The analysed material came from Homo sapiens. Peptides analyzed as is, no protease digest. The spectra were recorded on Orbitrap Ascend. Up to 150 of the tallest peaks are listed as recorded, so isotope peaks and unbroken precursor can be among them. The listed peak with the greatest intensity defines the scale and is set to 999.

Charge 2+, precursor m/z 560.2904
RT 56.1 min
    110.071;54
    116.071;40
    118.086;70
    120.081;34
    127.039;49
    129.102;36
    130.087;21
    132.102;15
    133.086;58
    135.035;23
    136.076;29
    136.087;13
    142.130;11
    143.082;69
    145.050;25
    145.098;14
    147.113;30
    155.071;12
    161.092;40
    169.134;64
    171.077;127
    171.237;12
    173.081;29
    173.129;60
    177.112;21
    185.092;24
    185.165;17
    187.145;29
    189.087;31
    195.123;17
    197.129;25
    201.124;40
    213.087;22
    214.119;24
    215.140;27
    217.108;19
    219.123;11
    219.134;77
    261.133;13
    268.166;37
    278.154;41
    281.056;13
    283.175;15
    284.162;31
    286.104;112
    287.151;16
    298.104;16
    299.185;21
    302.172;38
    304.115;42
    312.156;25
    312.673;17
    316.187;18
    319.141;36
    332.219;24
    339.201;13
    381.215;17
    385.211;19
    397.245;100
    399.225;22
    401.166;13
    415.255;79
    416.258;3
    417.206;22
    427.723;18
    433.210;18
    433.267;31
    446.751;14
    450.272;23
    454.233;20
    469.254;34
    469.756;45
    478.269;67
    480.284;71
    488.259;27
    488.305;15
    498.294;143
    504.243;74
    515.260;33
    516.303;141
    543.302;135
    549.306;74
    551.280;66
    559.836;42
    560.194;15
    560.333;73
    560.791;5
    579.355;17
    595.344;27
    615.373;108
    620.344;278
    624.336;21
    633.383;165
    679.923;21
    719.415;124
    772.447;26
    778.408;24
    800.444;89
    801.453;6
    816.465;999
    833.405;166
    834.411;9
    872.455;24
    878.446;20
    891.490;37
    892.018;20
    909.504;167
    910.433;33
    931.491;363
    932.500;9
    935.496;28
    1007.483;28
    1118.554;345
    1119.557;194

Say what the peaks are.
y1-H2O (129.102) | y1-NH3 (130.087) | y1 (147.113) | a2 (161.092) | b2-H2O (171.077) | b2 (189.087) | internal PVA (268.166) | y2 (278.154) | b3-H2O (286.104) | b3 (304.115) | internal DPV (312.156) | internal PVAA (339.201) | b4 (401.166) | y4 (478.269) | y5 (549.306) | prec-H2O++ (551.280) | y6 (620.344) | y7 (719.415) | y8 (816.465) | y9 (931.491) | y9 M+1 (932.500)

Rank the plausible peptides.
  STDPVAASIMK 99%

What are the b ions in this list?
b2, b3 and b4.